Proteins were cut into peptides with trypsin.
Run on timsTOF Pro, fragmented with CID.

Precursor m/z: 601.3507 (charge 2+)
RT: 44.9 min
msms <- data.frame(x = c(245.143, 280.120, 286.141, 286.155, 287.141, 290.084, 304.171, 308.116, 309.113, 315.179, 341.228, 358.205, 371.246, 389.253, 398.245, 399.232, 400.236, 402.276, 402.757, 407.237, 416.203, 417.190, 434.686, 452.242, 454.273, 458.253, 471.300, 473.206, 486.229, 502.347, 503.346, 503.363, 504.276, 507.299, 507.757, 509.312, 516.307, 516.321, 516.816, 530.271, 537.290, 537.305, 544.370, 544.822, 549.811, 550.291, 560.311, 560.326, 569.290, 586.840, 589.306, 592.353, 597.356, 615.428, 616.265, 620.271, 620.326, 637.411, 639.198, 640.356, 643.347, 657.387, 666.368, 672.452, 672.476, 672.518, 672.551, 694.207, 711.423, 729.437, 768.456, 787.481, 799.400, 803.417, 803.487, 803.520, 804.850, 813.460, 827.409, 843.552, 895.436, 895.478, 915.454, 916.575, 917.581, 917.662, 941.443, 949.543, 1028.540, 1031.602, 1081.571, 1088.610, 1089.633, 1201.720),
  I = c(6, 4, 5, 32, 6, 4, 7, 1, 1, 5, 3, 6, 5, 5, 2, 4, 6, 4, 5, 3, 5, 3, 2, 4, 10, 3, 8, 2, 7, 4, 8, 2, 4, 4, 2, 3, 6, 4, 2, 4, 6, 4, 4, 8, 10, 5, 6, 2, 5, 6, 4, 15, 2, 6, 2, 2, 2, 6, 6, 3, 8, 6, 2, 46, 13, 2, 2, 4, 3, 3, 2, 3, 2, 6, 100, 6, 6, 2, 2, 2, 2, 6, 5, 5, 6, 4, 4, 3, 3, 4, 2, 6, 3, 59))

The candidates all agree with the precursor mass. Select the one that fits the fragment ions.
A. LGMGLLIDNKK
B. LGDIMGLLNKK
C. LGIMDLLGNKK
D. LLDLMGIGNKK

B.

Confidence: 99%
Fragment ions: 286.141 b(3)+; 371.246 y(3)-H2O+; 389.253 y(3)+; 398.245 internal-GLLN; 399.232 b(4)+; 502.347 y(4)+; 507.299 y(9)-H2O++; 516.307 y(9)++; 530.271 b(5)+; 544.822 y(10)++; 569.290 b(6)-H2O+; 592.353 prec-H2O++; 615.428 y(5)+; 672.452 y(6)+; 803.487 y(7)+; 813.460 b(8)+; 916.575 y(8)+; 1031.602 y(9)+; 1088.610 y(10)+